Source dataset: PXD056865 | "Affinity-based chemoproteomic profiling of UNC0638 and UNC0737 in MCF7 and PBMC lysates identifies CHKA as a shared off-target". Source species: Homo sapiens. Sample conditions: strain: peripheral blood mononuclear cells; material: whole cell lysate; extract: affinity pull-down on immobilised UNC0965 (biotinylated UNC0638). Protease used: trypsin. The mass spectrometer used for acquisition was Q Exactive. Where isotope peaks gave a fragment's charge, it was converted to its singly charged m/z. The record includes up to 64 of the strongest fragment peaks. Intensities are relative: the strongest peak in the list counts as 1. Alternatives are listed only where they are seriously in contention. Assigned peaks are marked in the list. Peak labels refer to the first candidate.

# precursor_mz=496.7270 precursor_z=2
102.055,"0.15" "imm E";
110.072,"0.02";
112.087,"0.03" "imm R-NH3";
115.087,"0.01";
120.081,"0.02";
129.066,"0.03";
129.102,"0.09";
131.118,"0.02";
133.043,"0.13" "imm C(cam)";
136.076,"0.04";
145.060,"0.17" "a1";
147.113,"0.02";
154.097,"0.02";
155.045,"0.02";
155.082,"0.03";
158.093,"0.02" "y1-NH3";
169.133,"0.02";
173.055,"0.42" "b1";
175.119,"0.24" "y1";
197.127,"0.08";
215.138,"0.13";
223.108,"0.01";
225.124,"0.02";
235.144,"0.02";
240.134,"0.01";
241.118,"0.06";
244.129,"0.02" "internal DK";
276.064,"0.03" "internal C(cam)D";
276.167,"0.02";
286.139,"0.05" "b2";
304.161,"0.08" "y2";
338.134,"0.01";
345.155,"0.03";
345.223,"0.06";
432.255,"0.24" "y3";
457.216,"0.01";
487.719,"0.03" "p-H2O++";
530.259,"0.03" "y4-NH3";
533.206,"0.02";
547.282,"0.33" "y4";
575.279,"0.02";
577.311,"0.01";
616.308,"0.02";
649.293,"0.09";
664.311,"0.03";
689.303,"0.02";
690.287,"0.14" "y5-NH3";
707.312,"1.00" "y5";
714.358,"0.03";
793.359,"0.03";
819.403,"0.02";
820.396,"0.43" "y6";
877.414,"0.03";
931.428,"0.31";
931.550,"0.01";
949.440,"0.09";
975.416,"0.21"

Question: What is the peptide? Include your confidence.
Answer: {"(carb)-EIC(cam)DKER": "90%"}

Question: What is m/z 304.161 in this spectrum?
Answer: That's y2 at m/z 304.161, in other words the last 2 residues (ER), charge 1+.

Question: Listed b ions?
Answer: b1 and b2.

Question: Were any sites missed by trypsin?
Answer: 1 left uncut: after K5.